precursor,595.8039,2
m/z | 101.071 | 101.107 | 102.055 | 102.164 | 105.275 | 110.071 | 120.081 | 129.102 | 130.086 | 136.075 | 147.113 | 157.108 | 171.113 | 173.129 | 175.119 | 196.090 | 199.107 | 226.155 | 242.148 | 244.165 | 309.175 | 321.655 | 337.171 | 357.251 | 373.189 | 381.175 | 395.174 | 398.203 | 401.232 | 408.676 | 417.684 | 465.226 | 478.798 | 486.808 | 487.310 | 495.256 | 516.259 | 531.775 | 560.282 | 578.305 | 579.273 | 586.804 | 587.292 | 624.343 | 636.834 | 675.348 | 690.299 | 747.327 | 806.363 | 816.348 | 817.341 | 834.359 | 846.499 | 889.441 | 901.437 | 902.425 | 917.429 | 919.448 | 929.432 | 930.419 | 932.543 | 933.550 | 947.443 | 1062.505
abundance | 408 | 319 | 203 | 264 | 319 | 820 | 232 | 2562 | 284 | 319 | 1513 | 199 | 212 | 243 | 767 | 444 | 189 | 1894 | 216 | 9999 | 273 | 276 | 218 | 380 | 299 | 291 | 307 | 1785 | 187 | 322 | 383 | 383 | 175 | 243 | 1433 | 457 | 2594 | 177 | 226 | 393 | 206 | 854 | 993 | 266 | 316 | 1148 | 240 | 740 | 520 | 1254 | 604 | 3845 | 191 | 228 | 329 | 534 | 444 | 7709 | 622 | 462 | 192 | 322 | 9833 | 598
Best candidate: RLMDC[Propionamide]GSLPK (good, 90%)
Modifications: propionamide on C5
Elemental formula: C49H87N15O15S2
Explained intensity: 76%
Backbone bonds with an ion: 7 of 9
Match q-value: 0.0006
Source protein: LysM domain-containing protein (Amuc_0977, B2UQS4)
Species: Akkermansia muciniphila
Measured neutral mass: 1189.593 Da
Order taken from the database: R1-M3
Interpreted peaks: K immonium 101.107, y1-H2O 129.102, y1-NH3 130.086, y1 147.113, y2-H2O 226.155, y5-H2O²⁺ 242.148, y2 244.165, y3 357.251, b3 401.232, b7-H2O²⁺ 408.676, b7²⁺ 417.684, b4 516.259, prec-H2O²⁺ 586.804, prec-NH3²⁺ 587.292, y6 675.348, b5 690.299, b6 747.327, a7 806.363, b7-H2O 816.348, b7 834.359, a8 919.448, b8-H2O 929.432, b8-NH3 930.419, b8 947.443

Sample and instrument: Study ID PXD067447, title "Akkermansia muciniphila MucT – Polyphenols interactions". organism=Akkermansia muciniphila ATCC BAA-835. Conditions of this sample: strain: MucT (ATCC BAA-835); material: cells; medium: basal medium; treatment: vehicle control; time: 21 h. Protease used: trypsin. Acquired on Orbitrap Exploris 480 with HCD.